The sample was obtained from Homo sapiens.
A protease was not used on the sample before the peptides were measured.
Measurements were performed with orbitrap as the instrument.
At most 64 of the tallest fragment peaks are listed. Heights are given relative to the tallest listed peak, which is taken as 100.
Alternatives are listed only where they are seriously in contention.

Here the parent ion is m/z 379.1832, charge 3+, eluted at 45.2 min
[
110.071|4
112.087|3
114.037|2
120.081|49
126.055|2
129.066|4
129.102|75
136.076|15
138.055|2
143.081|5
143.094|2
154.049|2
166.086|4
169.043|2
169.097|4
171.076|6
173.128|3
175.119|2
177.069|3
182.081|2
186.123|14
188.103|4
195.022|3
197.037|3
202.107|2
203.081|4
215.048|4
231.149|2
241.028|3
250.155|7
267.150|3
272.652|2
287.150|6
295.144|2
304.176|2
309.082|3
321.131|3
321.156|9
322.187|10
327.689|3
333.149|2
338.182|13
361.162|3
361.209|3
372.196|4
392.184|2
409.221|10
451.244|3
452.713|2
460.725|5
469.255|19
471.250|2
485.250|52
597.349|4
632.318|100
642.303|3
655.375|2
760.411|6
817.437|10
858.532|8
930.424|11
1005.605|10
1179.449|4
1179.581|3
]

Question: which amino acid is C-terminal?
Residue: tyrosine (Y).

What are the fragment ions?
y1 at 182.081; y2 at 338.182; y3 at 485.250; y4 at 632.318; y5 at 760.411; y6 at 817.437; y6^2 at 409.221; y7^2 at 460.725; y2-NH3 at 321.156; y5-NH3^2 at 372.196; a2 at 188.103; int(GK) at 186.123; int(FF-CO) at 267.150; int(FF) at 295.144; int(FR) at 304.176; int(FFR) at 451.244; immonium R-NH3 at 112.087; immonium F at 120.081; immonium Y at 136.076

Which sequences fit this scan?
NTCGKFFRY, probability 0.99

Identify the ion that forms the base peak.
For m/z 632.318, the assignment is y4: the last 4 residues (FFRY), charge 1+.

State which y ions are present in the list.
y1, y2, y3, y4, y5, y6 and y7.